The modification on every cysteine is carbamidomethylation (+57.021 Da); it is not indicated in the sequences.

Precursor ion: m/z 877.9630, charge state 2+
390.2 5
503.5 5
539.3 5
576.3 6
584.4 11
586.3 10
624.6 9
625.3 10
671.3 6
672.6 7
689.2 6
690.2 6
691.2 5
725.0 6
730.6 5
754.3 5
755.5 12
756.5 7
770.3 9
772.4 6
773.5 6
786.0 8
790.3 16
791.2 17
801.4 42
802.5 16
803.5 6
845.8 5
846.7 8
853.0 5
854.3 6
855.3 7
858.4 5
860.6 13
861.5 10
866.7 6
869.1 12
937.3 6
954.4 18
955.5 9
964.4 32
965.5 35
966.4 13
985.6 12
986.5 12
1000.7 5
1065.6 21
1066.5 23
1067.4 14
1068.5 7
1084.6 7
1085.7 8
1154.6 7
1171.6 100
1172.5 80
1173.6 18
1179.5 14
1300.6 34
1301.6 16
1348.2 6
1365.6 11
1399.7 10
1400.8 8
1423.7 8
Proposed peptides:
- LEIVEPETNNLIENK (confidence 0.99)
PTMs: none; Theoretical neutral mass: 1753.9098 Da; Precursor mass error: +0.9 ppm; Cleavages seen: 4 of 14; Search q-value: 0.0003; Protein: Uncharacterized protein (KP509_07G019100, A0A8T2UCG8); Protein positions: 932-946; Residues whose order the peaks leave open: L1-I3, P6-I12, E13-K15
Identified fragments:
390.2 5 y3
503.5 5 n/a
539.3 5 n/a
576.3 6 n/a
584.4 11 b5
586.3 10 y10^2
624.6 9 n/a
625.3 10 n/a
671.3 6 n/a
672.6 7 n/a
689.2 6 n/a
690.2 6 n/a
691.2 5 n/a
725.0 6 n/a
730.6 5 n/a
754.3 5 n/a
755.5 12 n/a
756.5 7 n/a
770.3 9 n/a
772.4 6 n/a
773.5 6 n/a
786.0 8 n/a
790.3 16 n/a
791.2 17 n/a
801.4 42 n/a
802.5 16 n/a
803.5 6 n/a
845.8 5 n/a
846.7 8 n/a
853.0 5 n/a
854.3 6 n/a
855.3 7 n/a
858.4 5 n/a
860.6 13 n/a
861.5 10 n/a
866.7 6 n/a
869.1 12 precursor-H2O^2
937.3 6 n/a
954.4 18 n/a
955.5 9 n/a
964.4 32 n/a
965.5 35 n/a
966.4 13 n/a
985.6 12 n/a
986.5 12 n/a
1000.7 5 n/a
1065.6 21 n/a
1066.5 23 n/a
1067.4 14 n/a
1068.5 7 n/a
1084.6 7 n/a
1085.7 8 n/a
1154.6 7 y10-NH3
1171.6 100 y10
1172.5 80 y10 M+1
1173.6 18 n/a
1179.5 14 n/a
1300.6 34 y11
1301.6 16 y11 M+1
1348.2 6 n/a
1365.6 11 b12
1399.7 10 y12
1400.8 8 y12 M+1
1423.7 8 n/a

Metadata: Species of origin: Ceratopteris richardii. Sample conditions: run type: fraction series; material: frond extract; extract: native extract, size exclusion chromatography. Proteolysis was carried out with trypsin. The instrument in this experiment was Orbitrap Fusion. Fragment tolerance: 0.5 m/z.